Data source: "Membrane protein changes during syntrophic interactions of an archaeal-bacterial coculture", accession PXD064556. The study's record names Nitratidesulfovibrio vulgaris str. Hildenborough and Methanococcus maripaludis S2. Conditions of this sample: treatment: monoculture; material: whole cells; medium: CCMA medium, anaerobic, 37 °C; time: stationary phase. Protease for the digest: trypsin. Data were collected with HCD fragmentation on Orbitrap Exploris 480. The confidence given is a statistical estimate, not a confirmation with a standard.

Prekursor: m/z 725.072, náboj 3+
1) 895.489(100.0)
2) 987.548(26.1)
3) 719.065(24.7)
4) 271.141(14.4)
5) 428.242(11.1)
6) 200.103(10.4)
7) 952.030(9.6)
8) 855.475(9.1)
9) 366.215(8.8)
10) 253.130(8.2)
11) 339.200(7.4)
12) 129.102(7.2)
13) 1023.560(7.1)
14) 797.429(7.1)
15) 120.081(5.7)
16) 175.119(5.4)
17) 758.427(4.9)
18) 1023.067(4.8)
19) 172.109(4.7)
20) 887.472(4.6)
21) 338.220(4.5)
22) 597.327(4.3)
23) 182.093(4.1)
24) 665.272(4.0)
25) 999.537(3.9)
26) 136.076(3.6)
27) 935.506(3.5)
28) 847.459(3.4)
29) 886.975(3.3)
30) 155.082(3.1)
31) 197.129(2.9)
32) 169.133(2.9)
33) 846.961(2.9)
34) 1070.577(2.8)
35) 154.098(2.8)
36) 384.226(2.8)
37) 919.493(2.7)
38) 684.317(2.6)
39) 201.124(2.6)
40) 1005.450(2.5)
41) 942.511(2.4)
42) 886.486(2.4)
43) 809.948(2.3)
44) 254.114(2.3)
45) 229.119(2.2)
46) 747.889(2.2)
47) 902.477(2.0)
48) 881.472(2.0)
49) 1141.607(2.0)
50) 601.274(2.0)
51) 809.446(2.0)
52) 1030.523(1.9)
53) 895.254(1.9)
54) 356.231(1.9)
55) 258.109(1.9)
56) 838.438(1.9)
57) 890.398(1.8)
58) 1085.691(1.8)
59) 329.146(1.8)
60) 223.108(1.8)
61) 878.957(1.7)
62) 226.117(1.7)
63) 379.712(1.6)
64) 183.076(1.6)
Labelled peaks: none
Putative peptide: unknown
Observed mass: 2172.194 Da